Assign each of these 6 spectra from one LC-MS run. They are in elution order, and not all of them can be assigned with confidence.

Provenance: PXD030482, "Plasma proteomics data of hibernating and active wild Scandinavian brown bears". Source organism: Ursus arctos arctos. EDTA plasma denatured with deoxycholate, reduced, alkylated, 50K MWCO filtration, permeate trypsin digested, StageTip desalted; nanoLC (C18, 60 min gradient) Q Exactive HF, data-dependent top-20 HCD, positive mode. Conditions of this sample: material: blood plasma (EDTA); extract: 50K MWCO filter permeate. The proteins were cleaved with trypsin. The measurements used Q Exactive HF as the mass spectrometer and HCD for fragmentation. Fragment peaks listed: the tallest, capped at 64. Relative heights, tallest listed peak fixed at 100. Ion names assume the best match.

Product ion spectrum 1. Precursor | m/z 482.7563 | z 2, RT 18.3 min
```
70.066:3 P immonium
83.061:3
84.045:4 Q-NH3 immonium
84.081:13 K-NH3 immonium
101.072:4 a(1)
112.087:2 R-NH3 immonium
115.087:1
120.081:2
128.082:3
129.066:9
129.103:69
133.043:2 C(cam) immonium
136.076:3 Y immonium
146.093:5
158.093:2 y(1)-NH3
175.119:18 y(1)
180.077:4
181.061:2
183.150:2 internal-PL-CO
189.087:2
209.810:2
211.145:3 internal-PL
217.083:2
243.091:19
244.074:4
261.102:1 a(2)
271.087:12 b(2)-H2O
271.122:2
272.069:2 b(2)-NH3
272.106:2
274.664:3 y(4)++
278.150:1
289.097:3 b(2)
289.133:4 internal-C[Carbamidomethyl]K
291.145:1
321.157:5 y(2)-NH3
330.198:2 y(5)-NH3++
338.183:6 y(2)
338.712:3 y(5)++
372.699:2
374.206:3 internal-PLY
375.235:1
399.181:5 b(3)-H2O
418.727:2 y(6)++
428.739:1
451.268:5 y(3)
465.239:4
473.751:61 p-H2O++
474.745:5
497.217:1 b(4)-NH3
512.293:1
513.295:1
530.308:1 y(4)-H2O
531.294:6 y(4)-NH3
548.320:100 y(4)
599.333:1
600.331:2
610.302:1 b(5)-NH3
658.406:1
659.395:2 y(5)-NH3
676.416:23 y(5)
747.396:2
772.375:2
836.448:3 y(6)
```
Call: QC[Carbamidomethyl]KPLYR (prob. 99%)

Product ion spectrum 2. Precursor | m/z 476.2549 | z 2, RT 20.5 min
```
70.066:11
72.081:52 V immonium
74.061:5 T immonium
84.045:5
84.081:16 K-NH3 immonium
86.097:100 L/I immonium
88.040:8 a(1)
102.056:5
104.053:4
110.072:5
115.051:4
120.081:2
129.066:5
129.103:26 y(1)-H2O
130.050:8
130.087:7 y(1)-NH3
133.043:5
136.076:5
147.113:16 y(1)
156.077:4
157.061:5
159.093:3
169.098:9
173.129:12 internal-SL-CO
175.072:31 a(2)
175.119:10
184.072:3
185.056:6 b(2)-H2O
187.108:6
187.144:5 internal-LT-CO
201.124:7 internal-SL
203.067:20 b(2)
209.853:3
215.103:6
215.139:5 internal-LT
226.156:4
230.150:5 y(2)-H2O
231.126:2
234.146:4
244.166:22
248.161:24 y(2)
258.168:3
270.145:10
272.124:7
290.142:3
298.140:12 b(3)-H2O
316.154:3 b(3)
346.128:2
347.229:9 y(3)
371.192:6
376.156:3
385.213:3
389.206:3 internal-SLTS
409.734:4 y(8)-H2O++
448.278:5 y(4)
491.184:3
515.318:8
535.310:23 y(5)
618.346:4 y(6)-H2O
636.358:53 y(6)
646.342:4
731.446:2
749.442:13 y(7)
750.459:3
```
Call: DSLTSTVTK (prob. 99%)

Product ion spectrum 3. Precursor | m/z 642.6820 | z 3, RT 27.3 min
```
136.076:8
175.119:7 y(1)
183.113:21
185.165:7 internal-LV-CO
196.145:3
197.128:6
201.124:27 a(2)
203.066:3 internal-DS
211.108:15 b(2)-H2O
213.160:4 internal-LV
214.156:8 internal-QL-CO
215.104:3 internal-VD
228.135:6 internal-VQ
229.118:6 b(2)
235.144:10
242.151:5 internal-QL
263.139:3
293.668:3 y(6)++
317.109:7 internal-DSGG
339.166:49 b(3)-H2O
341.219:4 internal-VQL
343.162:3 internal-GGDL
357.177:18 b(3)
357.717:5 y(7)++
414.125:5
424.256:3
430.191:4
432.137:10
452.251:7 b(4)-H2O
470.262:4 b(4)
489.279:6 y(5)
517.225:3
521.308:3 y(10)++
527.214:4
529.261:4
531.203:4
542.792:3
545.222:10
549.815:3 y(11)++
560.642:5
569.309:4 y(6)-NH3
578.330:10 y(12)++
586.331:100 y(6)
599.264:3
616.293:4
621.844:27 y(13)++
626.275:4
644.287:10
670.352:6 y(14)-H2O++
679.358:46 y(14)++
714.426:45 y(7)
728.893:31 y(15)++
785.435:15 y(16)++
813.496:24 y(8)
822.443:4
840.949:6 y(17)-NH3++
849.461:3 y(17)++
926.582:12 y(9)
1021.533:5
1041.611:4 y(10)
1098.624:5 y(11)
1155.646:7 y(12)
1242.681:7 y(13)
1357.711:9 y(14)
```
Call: EVQLVDSGGDLVKPGGSLR (prob. 75%) or something else (prob. 25%)

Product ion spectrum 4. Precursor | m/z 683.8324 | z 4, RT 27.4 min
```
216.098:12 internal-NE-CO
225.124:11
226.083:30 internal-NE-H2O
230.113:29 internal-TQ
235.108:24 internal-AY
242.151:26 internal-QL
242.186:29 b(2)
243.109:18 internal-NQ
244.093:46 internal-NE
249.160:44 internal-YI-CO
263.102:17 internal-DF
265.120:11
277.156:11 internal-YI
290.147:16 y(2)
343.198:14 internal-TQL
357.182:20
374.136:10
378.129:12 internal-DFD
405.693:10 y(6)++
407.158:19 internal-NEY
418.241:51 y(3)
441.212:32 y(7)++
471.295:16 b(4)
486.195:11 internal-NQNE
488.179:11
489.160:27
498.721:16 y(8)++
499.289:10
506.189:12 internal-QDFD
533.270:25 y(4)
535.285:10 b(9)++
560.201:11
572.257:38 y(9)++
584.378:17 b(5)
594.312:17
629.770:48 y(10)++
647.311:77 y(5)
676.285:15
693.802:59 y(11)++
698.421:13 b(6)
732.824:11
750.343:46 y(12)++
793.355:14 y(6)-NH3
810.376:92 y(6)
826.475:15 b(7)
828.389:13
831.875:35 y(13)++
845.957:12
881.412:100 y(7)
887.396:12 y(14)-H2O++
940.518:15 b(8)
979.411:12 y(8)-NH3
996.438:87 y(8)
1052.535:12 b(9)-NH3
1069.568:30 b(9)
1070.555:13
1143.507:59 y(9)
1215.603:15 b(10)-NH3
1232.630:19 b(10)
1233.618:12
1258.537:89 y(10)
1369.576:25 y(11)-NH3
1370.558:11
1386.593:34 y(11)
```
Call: LKTQLNQNEYIQDFDAYNDKDR isolated at M+1 (prob. 99%)

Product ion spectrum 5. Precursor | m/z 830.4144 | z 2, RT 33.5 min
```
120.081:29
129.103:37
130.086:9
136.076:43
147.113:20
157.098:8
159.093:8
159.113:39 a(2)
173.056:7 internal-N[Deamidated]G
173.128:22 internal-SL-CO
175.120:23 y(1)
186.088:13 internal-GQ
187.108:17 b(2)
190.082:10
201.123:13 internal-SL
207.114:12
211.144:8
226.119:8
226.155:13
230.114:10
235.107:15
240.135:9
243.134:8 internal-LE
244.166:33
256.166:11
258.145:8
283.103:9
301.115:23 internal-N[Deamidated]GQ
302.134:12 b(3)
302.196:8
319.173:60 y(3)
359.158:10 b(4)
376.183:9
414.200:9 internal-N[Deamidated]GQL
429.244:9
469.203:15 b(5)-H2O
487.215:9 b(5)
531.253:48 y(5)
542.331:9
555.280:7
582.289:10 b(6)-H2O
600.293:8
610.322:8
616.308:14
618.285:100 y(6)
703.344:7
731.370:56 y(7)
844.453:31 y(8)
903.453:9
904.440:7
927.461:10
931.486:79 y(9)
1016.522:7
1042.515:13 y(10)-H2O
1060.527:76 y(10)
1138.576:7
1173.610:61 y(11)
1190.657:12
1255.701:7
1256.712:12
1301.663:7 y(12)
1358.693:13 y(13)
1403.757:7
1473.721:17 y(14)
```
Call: SVN[Deamidated]GQLESLISPDGSR (prob. 99%)

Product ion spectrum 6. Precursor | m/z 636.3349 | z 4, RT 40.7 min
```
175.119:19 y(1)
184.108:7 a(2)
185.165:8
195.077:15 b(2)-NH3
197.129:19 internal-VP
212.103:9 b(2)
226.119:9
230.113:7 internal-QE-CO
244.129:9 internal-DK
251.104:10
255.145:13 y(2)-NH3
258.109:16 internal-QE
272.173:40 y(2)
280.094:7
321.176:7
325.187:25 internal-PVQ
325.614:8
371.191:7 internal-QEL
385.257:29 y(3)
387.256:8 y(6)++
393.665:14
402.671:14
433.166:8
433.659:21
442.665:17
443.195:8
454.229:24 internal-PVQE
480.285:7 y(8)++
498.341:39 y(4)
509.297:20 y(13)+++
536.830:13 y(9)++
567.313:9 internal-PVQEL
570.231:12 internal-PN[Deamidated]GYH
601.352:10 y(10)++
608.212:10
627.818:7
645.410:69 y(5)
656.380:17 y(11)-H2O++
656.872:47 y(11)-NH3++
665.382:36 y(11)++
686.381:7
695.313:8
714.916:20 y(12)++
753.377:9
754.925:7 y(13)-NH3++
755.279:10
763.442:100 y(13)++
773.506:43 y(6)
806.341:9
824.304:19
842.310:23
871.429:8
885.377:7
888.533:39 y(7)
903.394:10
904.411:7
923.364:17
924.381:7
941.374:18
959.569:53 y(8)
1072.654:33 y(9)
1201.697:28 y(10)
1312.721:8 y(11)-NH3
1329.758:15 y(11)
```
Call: NPN[Deamidated]GYHFSVPVQELADKFIIPR (prob. 85%) or something else (prob. 15%)